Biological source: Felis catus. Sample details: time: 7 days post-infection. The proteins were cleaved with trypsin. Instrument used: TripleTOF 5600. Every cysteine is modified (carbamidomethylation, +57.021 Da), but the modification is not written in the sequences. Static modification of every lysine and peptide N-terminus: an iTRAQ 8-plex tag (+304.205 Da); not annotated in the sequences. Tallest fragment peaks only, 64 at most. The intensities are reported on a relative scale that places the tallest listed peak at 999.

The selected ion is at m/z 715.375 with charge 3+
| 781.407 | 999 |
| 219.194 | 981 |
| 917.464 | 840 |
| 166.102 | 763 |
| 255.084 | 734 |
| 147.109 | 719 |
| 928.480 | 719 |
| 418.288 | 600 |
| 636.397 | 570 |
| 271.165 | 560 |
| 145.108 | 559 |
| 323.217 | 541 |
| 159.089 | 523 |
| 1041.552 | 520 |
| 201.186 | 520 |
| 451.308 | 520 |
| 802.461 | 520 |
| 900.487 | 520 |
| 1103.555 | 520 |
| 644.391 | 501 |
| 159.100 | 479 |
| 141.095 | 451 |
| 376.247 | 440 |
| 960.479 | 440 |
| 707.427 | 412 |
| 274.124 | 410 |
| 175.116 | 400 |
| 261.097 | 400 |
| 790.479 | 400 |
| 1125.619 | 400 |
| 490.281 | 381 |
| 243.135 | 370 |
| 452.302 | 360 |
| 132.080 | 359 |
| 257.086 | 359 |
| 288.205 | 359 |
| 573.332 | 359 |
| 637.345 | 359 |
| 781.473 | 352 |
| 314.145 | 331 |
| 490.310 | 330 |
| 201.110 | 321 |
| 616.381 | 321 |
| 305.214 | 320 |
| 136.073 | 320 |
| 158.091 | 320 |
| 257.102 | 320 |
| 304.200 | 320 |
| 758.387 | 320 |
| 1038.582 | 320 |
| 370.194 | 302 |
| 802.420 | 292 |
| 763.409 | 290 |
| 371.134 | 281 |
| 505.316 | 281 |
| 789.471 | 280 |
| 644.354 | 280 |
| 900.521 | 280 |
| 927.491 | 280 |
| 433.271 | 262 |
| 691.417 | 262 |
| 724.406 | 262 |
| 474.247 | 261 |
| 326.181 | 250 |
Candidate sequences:
1. GAGFSGFLWDSAAGVELR (99%)
Modified residues: only the fixed ones | Monoisotopic mass: 2143.1005 Da | Intensity explained: 26% | Backbone bonds with an ion: 9 of 17 | Protein match: Endonuclease/exonuclease/phosphatase family domain-containing protein 1 (EEPD1, A0ABI7WKY4) | Observed mass: 2143.103 Da
Annotated peaks:
| 781.407 | 999 | = b6
| 219.194 | 981 | = ?
| 917.464 | 840 | = y9
| 166.102 | 763 | = ?
| 255.084 | 734 | = ?
| 147.109 | 719 | = ?
| 928.480 | 719 | = b7
| 418.288 | 600 | = ?
| 636.397 | 570 | = ?
| 271.165 | 560 | = ?
| 145.108 | 559 | = ?
| 323.217 | 541 | = ?
| 159.089 | 523 | = immonium W
| 1041.552 | 520 | = b8
| 201.186 | 520 | = ?
| 451.308 | 520 | = ?
| 802.461 | 520 | = ?
| 900.487 | 520 | = a7
| 1103.555 | 520 | = y10
| 644.391 | 501 | = ?
| 159.100 | 479 | = ?
| 141.095 | 451 | = ?
| 376.247 | 440 | = ?
| 960.479 | 440 | = ?
| 707.427 | 412 | = ?
| 274.124 | 410 | = ?
| 175.116 | 400 | = y1
| 261.097 | 400 | = ?
| 790.479 | 400 | = ?
| 1125.619 | 400 | = ?
| 490.281 | 381 | = ?
| 243.135 | 370 | = ?
| 452.302 | 360 | = ?
| 132.080 | 359 | = ?
| 257.086 | 359 | = ?
| 288.205 | 359 | = y2
| 573.332 | 359 | = y5
| 637.345 | 359 | = ?
| 781.473 | 352 | = ?
| 314.145 | 331 | = ?
| 490.310 | 330 | = ?
| 201.110 | 321 | = ?
| 616.381 | 321 | = ?
| 305.214 | 320 | = tag ion
| 136.073 | 320 | = ?
| 158.091 | 320 | = y1-NH3
| 257.102 | 320 | = ?
| 304.200 | 320 | = ?
| 758.387 | 320 | = ?
| 1038.582 | 320 | = ?
| 370.194 | 302 | = ?
| 802.420 | 292 | = ?
| 763.409 | 290 | = b6-H2O
| 371.134 | 281 | = ?
| 505.316 | 281 | = ?
| 789.471 | 280 | = ?
| 644.354 | 280 | = ?
| 900.521 | 280 | = ?
| 927.491 | 280 | = ?
| 433.271 | 262 | = b2
| 691.417 | 262 | = ?
| 724.406 | 262 | = b5
| 474.247 | 261 | = ?
| 326.181 | 250 | = ?